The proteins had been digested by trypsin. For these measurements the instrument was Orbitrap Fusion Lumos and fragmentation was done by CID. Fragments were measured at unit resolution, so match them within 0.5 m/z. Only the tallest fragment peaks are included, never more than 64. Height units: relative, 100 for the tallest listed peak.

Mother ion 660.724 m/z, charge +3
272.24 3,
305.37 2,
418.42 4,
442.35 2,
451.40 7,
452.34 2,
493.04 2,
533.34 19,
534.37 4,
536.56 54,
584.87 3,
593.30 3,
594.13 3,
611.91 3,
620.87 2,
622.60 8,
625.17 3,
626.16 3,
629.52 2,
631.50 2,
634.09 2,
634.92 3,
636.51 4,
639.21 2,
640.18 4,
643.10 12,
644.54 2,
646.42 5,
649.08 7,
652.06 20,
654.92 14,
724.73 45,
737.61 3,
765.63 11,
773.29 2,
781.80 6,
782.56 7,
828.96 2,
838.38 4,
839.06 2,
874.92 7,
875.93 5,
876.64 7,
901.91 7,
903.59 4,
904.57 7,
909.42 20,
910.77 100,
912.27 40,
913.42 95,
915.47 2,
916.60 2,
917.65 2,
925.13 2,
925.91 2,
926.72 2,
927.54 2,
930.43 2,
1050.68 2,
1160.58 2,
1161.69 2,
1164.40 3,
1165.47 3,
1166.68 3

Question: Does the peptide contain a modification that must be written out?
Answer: Yes, as follows: a TMTpro tag on the N-terminus, a TMTpro tag on K9 and a TMTpro tag on K10.

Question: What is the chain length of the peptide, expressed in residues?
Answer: The peptide is 10 residues long.

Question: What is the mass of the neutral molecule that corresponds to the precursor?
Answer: 1979.150 Da, found by subtracting 1.00728 from the m/z and multiplying the difference by 3.

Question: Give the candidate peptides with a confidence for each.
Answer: [+304.2071]-LDGFGDSTK[+304.2071]K[+304.2071]
Reliability: 99%
Lower-ranked matches: none

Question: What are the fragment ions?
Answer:
ion	m/z
b1	418.42
y1	451.40
y1 M+1	452.34
b2	533.34
b2 M+1	534.37
y4++	536.56
y6++	622.60
precursor-H2O+++	654.92
y8++	724.73
b4	737.61
b9++	765.63
b6	909.42

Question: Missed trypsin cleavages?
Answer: 1: after K9.

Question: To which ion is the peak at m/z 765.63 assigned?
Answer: The annotation at m/z 765.63 is b9++, which stands for the first 9 residues (LDGFGDSTK), charge 2+.

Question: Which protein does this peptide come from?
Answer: Protein zwilch homolog (ZWILCH, Q9H900), residues 309 to 318.

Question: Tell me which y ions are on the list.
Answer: y1, y4, y6 and y8.